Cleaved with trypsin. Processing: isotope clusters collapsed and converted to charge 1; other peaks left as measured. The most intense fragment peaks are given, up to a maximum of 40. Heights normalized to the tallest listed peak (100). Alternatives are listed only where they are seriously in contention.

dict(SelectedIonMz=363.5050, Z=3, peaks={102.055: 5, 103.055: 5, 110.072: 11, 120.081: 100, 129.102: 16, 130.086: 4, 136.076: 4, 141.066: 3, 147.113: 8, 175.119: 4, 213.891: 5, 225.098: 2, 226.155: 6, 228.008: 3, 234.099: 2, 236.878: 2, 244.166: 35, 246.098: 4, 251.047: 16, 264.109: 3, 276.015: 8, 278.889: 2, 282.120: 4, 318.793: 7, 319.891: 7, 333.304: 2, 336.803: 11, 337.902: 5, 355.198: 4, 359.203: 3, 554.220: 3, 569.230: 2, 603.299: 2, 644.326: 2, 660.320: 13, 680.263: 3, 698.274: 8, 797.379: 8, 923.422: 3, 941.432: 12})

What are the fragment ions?
147.113 (y(1) +K) | 244.166 (y(2) +P) | 603.299 (y(5) +TEE) | 660.320 (y(6) +G) | 797.379 (y(7) +H) | 941.432 (y(9) +GS) | 129.102 (y(1)-H2O) | 130.086 (y(1)-NH3) | 226.155 (y(2)-H2O) | 355.198 (y(3)-H2O) | 923.422 (y(9)-H2O) | 225.098 (int. SH) | 264.109 (int. GSH-H2O) | 282.120 (int. GSH) | 102.055 (imm(E)) | 110.072 (imm(H)) | 120.081 (imm(F))

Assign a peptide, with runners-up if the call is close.
1. FGSHGTEEPK | 99%

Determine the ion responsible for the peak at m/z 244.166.
The ion y(2) gives the peak at m/z 244.166; it corresponds to the last 2 residues (PK), charge 1+.

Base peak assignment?
mz=120.081; ion=imm(F); description=the immonium ion of phenylalanine

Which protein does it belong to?
Proton pump-interactor 1-like isoform X1 (LOC104210171, A0A1U7USU9, Nicotiana sylvestris), residues 42 to 51 (shared; other genes: 2).

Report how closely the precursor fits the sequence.
From the calculated m/z, 363.5051, an error of -0.2 ppm follows.